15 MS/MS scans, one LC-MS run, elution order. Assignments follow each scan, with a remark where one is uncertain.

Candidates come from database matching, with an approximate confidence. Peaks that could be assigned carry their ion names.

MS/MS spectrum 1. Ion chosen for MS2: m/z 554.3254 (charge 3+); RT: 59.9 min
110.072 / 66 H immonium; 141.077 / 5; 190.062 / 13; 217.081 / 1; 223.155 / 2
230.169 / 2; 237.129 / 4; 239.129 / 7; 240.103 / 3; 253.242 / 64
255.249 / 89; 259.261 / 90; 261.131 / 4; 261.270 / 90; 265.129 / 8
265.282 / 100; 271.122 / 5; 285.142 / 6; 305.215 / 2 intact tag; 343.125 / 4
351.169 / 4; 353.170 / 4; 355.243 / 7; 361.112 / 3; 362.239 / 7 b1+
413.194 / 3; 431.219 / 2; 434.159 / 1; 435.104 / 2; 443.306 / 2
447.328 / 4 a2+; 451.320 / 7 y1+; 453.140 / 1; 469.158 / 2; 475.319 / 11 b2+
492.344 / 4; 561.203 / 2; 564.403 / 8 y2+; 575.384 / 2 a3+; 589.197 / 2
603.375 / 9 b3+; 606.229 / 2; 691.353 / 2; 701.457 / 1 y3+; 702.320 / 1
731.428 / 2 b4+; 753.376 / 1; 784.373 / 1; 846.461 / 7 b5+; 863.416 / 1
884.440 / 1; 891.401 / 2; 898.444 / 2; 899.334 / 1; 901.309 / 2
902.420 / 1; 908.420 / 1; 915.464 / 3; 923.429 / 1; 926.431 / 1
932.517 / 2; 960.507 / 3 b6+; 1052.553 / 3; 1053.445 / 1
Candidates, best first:
#1 [+304.2071]-GLQQDNHLK[+304.2071] (firm, 99%)
Residues whose order the peaks leave open: none

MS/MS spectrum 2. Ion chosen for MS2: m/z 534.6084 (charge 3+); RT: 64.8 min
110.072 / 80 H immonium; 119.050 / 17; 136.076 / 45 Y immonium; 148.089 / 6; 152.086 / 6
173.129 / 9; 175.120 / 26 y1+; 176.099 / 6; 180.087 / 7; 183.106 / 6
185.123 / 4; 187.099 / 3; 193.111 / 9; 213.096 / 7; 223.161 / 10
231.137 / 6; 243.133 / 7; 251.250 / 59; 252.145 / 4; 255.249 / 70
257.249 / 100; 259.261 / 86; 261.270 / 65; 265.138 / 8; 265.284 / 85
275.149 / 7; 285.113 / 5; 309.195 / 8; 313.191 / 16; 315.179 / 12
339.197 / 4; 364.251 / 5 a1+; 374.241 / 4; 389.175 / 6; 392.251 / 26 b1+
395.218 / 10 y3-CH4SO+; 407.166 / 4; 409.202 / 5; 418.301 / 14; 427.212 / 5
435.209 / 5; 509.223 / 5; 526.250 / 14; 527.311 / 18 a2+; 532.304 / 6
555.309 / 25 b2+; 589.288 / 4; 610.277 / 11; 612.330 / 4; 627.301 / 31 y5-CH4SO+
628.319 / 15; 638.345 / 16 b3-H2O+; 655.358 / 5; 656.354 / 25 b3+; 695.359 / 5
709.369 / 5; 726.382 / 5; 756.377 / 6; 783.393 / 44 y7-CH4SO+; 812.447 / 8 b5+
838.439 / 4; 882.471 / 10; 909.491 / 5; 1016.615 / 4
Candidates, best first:
#1 [+304.2071]-SYTVGVTMM[+15.9949]HR (tentative, 50%)
#2 [+304.2071]-SYTVGVTM[+15.9949]MHR (tentative, 45%)
The site of the modification is ambiguous.

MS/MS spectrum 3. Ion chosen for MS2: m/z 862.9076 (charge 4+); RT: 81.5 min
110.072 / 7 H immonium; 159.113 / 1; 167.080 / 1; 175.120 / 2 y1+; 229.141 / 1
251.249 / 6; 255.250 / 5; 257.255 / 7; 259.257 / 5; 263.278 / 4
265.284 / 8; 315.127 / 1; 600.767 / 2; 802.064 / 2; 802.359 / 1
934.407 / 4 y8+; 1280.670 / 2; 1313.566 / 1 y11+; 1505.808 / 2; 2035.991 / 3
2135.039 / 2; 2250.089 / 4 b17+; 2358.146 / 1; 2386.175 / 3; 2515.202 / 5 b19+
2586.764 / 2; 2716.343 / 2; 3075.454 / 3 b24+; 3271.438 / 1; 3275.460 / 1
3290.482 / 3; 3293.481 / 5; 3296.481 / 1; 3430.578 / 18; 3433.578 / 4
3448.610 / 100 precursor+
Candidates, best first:
#1 [+304.2071]-LLVSMC[+57.0215]QGNRDENQSVNHQMAQDDAQR (tentative, 60%)

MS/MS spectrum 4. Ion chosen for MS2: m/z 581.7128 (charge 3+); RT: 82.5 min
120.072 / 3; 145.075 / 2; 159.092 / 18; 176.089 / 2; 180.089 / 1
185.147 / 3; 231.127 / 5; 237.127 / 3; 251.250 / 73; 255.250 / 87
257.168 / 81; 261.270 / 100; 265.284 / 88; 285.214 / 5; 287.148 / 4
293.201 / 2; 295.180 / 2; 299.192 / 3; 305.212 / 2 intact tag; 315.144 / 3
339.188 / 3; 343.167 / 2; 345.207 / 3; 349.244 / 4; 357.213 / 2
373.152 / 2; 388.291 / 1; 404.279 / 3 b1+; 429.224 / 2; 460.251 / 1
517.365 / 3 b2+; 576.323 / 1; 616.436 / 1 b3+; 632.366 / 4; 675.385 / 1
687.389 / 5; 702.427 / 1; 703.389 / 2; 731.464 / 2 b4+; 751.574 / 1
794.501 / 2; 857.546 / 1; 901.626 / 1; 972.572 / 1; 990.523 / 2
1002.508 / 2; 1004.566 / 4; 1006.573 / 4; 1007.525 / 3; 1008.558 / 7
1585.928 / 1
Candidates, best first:
#1 [+304.2071]-VLVDK[+304.2071]EK[+304.2071] (good, 90%)
Residues whose order the peaks leave open: K5-K7

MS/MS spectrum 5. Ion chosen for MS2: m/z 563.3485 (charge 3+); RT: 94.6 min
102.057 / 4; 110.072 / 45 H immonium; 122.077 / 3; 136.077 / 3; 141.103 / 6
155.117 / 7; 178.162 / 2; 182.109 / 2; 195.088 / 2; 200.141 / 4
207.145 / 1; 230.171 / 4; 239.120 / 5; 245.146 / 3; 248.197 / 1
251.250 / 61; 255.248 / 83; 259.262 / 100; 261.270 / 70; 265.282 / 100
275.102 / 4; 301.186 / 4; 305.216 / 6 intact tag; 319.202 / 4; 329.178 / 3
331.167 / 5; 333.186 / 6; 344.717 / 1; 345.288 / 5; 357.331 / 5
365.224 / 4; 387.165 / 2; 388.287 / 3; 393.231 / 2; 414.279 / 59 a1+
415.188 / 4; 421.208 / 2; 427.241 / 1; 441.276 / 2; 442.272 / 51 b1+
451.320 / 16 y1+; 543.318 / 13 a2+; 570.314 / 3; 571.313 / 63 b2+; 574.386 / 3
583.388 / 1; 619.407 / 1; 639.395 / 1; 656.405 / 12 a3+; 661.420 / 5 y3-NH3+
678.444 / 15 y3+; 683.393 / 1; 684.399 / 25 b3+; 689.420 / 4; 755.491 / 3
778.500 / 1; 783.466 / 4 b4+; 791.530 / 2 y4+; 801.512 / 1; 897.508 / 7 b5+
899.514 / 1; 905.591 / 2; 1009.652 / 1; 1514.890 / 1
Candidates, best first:
#1 [+304.2071]-HEIVNINLK[+304.2071] (firm, 99%)
Residues whose order the peaks leave open: N7-L8

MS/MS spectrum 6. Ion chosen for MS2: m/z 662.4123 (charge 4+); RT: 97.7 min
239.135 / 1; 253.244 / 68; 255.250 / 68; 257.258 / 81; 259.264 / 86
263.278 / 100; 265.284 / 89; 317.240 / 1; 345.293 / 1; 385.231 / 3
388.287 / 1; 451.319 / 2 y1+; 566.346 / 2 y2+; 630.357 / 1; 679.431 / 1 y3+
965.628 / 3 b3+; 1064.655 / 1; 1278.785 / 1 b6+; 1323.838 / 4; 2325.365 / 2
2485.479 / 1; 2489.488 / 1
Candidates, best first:
#1 [+304.2071]-K[+304.2071]LDVVDQEK[+304.2071]IDK[+304.2071] (good, 90%)
Residues whose order the peaks leave open: K1-D3, V4-D6, Q7-K9

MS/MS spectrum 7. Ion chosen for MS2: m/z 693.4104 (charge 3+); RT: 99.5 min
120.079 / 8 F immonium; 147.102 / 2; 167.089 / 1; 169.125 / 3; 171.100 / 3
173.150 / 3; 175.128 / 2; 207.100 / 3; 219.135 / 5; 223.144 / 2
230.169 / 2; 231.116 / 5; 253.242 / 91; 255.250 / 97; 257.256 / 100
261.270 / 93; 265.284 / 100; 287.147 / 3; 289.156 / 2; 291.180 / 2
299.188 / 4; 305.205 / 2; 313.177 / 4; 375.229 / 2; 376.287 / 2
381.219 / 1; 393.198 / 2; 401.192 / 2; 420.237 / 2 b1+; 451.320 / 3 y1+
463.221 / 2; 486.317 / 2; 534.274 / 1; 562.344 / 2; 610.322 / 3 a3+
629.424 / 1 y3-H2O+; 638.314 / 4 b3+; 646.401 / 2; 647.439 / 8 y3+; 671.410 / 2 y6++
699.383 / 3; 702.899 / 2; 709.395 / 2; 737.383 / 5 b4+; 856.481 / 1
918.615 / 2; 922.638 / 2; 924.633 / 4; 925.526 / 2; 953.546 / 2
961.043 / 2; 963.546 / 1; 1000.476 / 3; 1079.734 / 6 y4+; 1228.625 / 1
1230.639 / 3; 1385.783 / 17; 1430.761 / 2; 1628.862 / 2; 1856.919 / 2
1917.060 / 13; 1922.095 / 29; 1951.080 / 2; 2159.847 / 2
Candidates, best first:
#1 [+304.2071]-DSMVFDK[+304.2071]PVK[+304.2071] (good, 90%)
Residues whose order the peaks leave open: S2-M3, F5-D6, P8-V9

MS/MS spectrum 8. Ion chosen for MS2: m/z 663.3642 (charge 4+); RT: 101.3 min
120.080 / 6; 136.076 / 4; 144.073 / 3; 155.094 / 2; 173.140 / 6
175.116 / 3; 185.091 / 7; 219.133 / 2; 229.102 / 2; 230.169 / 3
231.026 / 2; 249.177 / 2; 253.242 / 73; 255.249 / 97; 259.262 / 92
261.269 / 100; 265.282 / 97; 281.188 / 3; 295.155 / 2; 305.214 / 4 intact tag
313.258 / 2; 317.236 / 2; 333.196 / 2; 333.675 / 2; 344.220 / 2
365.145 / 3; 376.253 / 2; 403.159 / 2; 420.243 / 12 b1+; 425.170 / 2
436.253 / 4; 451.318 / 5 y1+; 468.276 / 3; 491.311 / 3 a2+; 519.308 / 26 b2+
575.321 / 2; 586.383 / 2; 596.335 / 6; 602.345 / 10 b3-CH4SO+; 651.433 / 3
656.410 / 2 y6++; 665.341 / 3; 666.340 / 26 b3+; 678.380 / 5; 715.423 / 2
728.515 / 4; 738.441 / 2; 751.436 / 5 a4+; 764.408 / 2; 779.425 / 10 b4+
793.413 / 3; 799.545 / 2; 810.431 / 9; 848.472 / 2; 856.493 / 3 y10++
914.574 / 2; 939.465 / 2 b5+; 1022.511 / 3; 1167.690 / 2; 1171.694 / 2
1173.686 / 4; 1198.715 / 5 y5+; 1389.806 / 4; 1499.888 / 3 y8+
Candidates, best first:
#1 [+304.2071]-DVM[+15.9949]IC[+57.0215]PDTSLEDAK[+304.2071]K[+304.2071] (good, 90%)
Residues whose order the peaks leave open: P6-D7, T8-S9, E11-K14

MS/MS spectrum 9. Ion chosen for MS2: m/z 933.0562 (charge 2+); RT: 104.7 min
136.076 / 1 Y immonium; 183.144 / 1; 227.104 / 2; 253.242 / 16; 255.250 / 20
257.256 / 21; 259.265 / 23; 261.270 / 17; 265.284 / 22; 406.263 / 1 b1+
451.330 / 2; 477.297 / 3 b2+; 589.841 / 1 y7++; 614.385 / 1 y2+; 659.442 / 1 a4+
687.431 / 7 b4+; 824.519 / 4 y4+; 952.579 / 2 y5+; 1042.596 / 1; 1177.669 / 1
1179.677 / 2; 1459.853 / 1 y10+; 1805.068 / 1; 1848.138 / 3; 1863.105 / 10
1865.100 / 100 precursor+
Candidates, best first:
#1 [+304.2071]-TAPIPEQPLYK[+304.2071] (good, 90%)
Residues whose order the peaks leave open: P3-I4, P5-E6, P8-L9, Y10-K11

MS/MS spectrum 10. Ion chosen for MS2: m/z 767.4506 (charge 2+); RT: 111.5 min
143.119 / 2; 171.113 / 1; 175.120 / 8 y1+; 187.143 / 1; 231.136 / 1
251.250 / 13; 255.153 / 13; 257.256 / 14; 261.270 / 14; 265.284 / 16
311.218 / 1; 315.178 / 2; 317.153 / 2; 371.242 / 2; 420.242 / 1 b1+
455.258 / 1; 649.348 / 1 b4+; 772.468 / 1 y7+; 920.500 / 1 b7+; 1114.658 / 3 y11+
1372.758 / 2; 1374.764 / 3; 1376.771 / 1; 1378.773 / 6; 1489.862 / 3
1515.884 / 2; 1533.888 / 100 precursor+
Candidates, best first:
#1 [+304.2071]-DAGTITGLNVLR (good, 90%)
Residues whose order the peaks leave open: A2-T4, T6-G7, L8-L11

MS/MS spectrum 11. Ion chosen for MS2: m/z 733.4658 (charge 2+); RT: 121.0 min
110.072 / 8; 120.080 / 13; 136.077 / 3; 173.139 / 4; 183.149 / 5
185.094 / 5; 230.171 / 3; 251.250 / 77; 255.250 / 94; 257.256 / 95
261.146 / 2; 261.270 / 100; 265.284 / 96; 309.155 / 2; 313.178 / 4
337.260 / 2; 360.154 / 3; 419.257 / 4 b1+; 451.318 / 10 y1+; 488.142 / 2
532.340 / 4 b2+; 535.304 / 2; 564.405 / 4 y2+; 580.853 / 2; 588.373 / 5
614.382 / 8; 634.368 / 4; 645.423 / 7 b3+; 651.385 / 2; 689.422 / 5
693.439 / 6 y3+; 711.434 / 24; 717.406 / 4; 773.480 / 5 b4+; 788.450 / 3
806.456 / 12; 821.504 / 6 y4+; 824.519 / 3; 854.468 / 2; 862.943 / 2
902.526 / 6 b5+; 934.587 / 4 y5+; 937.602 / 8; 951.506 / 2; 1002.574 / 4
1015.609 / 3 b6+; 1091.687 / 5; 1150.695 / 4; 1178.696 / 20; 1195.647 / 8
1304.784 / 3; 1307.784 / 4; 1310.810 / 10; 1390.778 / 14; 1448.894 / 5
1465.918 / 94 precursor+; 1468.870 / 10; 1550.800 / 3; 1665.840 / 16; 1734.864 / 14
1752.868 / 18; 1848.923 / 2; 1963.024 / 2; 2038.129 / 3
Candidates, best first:
#1 [+304.2071]-NLLQELK[+304.2071] (good, 90%)
Residues whose order the peaks leave open: none
Probable co-eluting peptide: [+304.2071]-K[+304.2071]AEPGSPDC[+57.0215]DSPLFLPYK[+304.2071] (4+, m/z 734.15): y2+ 614.382, y3+ 711.434, y4+ 824.519, b6+ 1178.696, b8+ 1390.778, b9+ 1550.800, b10+ 1665.840, b11+ 1752.868

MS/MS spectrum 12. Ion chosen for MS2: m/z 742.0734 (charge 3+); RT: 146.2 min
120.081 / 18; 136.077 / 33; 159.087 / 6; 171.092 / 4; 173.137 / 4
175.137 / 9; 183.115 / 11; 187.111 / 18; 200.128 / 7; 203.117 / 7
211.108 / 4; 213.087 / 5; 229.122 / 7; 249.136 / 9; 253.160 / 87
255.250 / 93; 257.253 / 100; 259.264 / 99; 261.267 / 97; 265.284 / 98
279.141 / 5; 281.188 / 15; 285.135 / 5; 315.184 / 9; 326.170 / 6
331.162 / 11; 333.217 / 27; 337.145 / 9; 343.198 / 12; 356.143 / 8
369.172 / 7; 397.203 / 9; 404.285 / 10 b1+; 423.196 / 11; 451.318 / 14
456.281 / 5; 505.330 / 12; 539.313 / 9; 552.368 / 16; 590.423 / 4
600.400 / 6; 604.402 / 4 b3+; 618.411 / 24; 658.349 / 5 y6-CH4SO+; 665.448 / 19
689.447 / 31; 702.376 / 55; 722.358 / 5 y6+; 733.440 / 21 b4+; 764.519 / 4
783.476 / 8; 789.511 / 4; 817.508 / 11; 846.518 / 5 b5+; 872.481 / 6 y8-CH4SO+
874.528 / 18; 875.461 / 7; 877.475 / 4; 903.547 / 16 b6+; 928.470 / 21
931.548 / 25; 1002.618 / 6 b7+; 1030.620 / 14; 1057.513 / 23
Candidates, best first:
#1 [+304.2071]-VLSELGVSAQTLSAM[+15.9949]EIR (good, 90%)
Residues whose order the peaks leave open: L2-S3, S8-L12, S13-R18
Probable co-eluting peptide: [+304.2071]-SFYPEEVSSMVLTK[+304.2071] (3+, m/z 742.41): y1+ 451.318, b2+ 539.313, y2+ 552.368, b3+ 702.376, y4+ 764.519, b5+ 928.470, b6+ 1057.513

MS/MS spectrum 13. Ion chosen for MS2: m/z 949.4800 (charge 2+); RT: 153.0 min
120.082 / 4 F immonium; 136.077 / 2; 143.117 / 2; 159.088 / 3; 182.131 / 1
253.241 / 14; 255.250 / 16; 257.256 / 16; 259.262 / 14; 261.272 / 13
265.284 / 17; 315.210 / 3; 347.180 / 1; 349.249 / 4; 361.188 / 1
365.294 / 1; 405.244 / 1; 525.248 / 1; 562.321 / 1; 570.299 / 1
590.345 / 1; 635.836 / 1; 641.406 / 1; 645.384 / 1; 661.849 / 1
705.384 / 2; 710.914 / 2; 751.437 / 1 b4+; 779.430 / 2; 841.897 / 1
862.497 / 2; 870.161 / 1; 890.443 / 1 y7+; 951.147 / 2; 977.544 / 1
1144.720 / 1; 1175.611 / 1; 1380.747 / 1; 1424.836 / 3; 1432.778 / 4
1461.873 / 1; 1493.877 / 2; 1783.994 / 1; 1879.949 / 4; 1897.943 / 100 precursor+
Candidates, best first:
#1 [+304.2071]-FADLPC[+57.0215]ELQDMVR (tentative, 60%)

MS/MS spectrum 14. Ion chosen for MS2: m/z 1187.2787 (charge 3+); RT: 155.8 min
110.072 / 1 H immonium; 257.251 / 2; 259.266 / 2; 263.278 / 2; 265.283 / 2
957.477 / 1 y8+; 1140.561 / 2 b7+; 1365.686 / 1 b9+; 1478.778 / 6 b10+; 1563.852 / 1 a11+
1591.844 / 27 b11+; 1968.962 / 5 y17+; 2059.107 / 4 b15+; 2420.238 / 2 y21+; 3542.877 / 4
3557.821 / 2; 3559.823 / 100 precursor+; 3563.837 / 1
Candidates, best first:
#1 [+304.2071]-MQHLNPDPQLIPEQITTDINPEC[+57.0215]LVSPR (tentative, 60%)

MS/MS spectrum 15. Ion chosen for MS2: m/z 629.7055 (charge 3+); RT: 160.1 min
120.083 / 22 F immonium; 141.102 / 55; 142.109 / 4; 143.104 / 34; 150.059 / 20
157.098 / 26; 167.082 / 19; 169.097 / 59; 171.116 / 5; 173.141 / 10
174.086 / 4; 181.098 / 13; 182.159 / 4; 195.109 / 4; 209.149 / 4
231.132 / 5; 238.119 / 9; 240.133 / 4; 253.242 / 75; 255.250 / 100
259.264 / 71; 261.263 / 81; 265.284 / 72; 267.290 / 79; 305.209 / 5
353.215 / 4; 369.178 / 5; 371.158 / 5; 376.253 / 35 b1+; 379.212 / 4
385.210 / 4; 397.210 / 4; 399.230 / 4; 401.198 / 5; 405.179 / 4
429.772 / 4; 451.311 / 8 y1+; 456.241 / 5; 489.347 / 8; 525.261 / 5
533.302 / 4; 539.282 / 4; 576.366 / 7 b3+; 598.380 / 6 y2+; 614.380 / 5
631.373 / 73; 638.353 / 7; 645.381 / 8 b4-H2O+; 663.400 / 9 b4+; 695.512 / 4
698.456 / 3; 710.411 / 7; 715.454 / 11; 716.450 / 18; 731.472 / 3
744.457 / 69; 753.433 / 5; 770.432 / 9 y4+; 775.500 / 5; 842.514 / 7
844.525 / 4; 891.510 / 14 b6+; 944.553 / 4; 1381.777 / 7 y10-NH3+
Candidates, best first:
#1 [+304.2071]-AISSLDLLGDFK[+304.2071] (good, 90%)
Residues whose order the peaks leave open: I2-S3, L5-D6, G9-D10

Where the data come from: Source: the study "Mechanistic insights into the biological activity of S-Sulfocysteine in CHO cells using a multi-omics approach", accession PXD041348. The sample is from Cricetulus griseus. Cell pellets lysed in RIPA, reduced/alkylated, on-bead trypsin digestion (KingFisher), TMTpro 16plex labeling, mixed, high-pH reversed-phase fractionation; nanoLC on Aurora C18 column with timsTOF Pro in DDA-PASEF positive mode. The sample: run type: fraction series; strain: CHO-K1 GS; material: cells; extract: tryptic peptides, high pH reversed-phase fraction; fraction: fraction 3. Peptides were generated by digestion with trypsin. Instrument of acquisition: timsTOF Pro.